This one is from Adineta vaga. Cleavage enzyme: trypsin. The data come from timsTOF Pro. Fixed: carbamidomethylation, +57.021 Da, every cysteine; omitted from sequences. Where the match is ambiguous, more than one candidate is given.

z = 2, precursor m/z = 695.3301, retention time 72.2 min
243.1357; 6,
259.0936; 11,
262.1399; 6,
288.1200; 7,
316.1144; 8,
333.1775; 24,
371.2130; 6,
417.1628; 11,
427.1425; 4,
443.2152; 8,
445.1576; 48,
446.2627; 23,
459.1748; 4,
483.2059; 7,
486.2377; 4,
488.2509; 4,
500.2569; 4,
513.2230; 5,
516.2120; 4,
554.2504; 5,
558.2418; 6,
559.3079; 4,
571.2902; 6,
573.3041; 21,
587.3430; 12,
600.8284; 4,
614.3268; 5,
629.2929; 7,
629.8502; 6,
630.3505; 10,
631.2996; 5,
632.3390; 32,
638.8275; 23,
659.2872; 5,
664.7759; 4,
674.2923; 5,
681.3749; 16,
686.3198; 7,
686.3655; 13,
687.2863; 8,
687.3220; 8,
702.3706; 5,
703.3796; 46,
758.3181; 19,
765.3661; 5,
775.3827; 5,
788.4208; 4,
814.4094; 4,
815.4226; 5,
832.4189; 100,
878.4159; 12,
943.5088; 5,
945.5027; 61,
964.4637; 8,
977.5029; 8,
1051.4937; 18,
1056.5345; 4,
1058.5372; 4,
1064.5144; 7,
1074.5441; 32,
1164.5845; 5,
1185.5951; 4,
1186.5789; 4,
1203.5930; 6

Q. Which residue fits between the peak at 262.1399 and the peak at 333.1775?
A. The gap equals 71.0376 and corresponds to alanine (A), which has a residue mass of 71.0371.

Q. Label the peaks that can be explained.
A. 262.1399 (y2) | 333.1775 (y3) | 446.2627 (y4) | 632.3390 (y5) | 703.3796 (y6) | 832.4189 (y7) | 945.5027 (y8) | 1074.5441 (y9) | 1203.5930 (y10) | 316.1144 (b3) | 445.1576 (b4) | 558.2418 (b5) | 687.2863 (b6) | 758.3181 (b7) | 614.3268 (y5-H2O) | 814.4094 (y7-H2O) | 1056.5345 (y9-H2O) | 1185.5951 (y10-H2O) | 1186.5789 (y10-NH3) | 427.1425 (b4-H2O) | 288.1200 (a3) | 417.1628 (a4) | 659.2872 (a6) | 686.3198 (p-H2O++) | 243.1357 (internal-EI) | 259.0936 (internal-EE) | 443.2152 (internal-AEEI) | 486.2377 (internal-WIAD)

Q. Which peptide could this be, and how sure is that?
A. DAEEIEAWIADK
How sure: secure, 99%

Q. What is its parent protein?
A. Spectrin alpha chain (EDS130_LOCUS7387, A0A813WB21, Adineta ricciae), residues 1410 to 1421; the same sequence is also encoded elsewhere (other genes: 8).

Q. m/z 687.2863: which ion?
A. Identity of m/z 687.2863: b6 - the first 6 residues (DAEEIE), charge 1+.